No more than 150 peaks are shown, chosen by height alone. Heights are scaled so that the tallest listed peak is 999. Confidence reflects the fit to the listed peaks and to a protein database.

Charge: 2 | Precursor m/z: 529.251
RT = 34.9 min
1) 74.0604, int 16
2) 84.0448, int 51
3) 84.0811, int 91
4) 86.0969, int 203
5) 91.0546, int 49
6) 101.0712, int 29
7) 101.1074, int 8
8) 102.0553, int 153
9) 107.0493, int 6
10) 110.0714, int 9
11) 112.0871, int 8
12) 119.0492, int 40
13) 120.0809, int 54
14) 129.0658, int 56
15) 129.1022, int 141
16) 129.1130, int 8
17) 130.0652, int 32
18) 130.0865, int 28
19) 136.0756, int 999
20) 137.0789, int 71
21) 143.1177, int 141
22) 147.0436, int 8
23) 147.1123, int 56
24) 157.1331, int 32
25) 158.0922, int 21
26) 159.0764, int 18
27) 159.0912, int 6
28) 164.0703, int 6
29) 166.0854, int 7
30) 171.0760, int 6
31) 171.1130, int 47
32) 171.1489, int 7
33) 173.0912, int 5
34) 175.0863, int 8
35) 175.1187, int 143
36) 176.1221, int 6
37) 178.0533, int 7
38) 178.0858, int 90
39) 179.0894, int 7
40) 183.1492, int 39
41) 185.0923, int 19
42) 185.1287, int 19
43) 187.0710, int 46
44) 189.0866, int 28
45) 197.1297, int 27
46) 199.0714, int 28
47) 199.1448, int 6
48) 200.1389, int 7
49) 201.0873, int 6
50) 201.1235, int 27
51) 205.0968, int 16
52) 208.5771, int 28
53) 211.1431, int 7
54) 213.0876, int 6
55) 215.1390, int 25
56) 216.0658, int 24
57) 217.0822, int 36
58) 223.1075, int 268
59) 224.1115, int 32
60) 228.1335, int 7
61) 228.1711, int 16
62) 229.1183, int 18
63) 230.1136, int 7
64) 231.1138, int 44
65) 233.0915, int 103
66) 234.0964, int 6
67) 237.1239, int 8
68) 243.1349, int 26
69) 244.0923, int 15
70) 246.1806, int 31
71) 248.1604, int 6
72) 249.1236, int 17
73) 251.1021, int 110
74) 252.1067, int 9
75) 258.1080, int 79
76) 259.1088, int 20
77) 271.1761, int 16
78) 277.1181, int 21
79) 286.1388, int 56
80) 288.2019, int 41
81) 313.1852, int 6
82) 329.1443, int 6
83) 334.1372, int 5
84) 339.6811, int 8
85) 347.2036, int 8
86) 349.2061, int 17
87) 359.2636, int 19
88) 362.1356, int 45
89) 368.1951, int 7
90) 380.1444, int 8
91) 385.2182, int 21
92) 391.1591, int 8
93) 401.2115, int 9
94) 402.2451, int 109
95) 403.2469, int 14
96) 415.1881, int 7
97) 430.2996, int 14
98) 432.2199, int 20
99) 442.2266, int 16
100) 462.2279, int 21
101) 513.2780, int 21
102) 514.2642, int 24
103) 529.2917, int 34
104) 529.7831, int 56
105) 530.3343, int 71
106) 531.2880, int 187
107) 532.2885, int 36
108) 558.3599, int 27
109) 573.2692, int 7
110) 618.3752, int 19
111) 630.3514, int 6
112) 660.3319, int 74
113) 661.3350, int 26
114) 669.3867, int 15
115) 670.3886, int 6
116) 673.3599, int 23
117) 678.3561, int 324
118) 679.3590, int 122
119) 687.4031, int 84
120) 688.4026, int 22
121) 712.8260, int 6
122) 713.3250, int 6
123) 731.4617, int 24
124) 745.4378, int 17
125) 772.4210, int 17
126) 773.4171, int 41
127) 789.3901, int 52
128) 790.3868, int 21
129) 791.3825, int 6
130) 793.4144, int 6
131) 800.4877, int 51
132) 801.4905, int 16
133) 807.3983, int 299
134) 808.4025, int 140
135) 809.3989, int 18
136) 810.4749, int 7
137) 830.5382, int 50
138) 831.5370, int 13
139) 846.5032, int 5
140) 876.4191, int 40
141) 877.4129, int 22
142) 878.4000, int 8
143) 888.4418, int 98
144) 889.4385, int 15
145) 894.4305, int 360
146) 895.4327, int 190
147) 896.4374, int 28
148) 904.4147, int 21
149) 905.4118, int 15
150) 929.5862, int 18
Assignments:
  175.1187 y1
  288.2019 y2
  402.2451 y3
  531.2880 y4
  678.3561 y5
  339.6811 y5++
  807.3983 y6
  894.4305 y7
  251.1021 b2
  380.1444 b3
  158.0922 y1-NH3
  271.1761 y2-NH3
  385.2182 y3-NH3
  513.2780 y4-H2O
  514.2642 y4-NH3
  789.3901 y6-H2O
  876.4191 y7-H2O
  233.0915 b2-H2O
  362.1356 b3-H2O
  223.1075 a2
  189.0866 SE-CO internal
  199.0714 SE-H2O internal
  200.1389 NL-CO internal
  217.0822 SE internal
  228.1335 NL internal
  244.0923 EN internal
  249.1236 EF-CO internal
  259.1088 EF-H2O internal
  277.1181 EF internal
  391.1591 FEN internal
  84.0448 imm. E-H2O
  86.0969 imm. L/I
  102.0553 imm. E
  112.0871 imm. R-NH3
  120.0809 imm. F
  129.1130 imm. R
  136.0756 imm. Y
  137.0789 imm. Y 13C
  176.1221 y1 13C
  224.1115 a2 13C
  234.0964 b2-H2O 13C
  252.1067 b2 13C
  403.2469 y3 13C
  532.2885 y4 13C
  679.3590 y5 13C
  790.3868 y6-H2O 13C
  808.4025 y6 13C
  809.3989 y6 13C2
  895.4327 y7 13C
  896.4374 y7 13C2
Call: YSEFENLR (confidence 99%)
PTMs: none
Elemental formula: C47H68N12O16
Theoretical neutral mass: 1056.4876 Da
Residues the ladder does not order: none
Likely also present: GIDLEVQER, 2+, precursor 529.78. Ions: b2 171.1130, b3 286.1388, y3 432.2199, y5 660.3319, y6 773.4171, y7 888.4418

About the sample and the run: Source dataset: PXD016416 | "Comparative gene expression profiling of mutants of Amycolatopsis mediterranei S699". Sampled organism(s): Amycolatopsis mediterranei S699. Recorded for this sample: material: cells. The digesting enzyme was trypsin. Note that the instrument was Q Exactive.